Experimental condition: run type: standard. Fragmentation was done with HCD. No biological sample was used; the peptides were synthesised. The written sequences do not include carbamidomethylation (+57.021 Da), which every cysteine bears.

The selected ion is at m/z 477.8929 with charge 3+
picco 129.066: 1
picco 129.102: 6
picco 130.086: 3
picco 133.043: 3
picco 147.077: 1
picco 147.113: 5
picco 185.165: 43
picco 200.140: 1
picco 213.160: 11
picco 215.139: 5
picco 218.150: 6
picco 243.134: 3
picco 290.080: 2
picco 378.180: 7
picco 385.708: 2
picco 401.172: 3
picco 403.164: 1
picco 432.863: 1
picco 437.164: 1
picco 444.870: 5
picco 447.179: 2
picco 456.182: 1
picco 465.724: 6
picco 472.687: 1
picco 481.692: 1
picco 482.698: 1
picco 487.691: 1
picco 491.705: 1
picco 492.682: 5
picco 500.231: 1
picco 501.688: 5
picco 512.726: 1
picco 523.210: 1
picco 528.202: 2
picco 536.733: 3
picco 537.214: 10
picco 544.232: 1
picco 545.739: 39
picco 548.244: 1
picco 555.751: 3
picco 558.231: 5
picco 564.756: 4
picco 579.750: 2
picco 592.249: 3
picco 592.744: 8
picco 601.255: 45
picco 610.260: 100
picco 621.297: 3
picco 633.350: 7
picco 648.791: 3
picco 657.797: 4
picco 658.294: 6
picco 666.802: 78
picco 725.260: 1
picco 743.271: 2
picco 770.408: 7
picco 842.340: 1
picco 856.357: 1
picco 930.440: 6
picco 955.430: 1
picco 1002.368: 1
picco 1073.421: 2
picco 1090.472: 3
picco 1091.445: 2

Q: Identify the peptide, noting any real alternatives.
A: VLECCHRVCAK
Conf.: almost certain, 99%

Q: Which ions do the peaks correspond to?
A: [(147.113, "y1"), (218.150, "y2"), (378.180, "y3"), (633.350, "y5"), (770.408, "y6"), (385.708, "y6(2+)"), (930.440, "y7"), (465.724, "y7(2+)"), (1090.472, "y8"), (545.739, "y8(2+)"), (610.260, "y9(2+)"), (666.802, "y10(2+)"), (444.870, "y10(3+)"), (213.160, "b2"), (955.430, "b7"), (129.102, "y1-H2O"), (130.086, "y1-NH3"), (200.140, "y2-H2O"), (601.255, "y9-H2O(2+)"), (657.797, "y10-H2O(2+)"), (658.294, "y10-NH3(2+)"), (185.165, "a2"), (215.139, "int. LE-CO"), (243.134, "int. LE"), (290.080, "int. EC"), (403.164, "int. LEC"), (133.043, "imm. C(cam)")]